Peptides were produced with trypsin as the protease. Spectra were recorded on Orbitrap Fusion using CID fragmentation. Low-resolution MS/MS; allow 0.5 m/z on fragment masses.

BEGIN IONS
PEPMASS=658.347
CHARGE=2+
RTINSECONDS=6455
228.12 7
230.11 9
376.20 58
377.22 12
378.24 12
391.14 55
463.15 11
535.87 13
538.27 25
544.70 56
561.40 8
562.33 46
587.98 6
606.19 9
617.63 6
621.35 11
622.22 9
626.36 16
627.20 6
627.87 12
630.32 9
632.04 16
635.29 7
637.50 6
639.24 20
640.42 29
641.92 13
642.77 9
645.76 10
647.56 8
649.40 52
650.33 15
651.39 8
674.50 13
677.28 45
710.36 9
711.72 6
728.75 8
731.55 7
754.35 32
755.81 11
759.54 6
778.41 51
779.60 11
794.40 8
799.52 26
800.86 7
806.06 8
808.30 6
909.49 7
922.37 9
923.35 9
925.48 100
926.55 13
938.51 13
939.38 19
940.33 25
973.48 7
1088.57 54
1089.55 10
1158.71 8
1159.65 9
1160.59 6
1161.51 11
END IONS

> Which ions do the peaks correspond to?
{"376.20": "y1", "562.33": "y2", "677.28": "y3", "778.41": "y4", "925.48": "y5", "463.15": "y5 2+", "1088.57": "y6", "544.70": "y6 2+", "228.12": "b2", "391.14": "b3", "538.27": "b4", "639.24": "b5", "754.35": "b6", "940.33": "b7", "621.35": "b5-H2O", "922.37": "b7-H2O", "649.40": "parent-H2O 2+", "377.22": "y1 13C", "779.60": "y4 13C", "926.55": "y5 13C", "1089.55": "y6 13C"}

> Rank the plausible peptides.
NLYFTDWK(+229.16), 0.99

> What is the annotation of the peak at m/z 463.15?
m/z 463.15 is due to y5 2+, that is, the last 5 residues (FTDWK), charge 2+.

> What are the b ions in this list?
b2, b3, b4, b5, b6 and b7.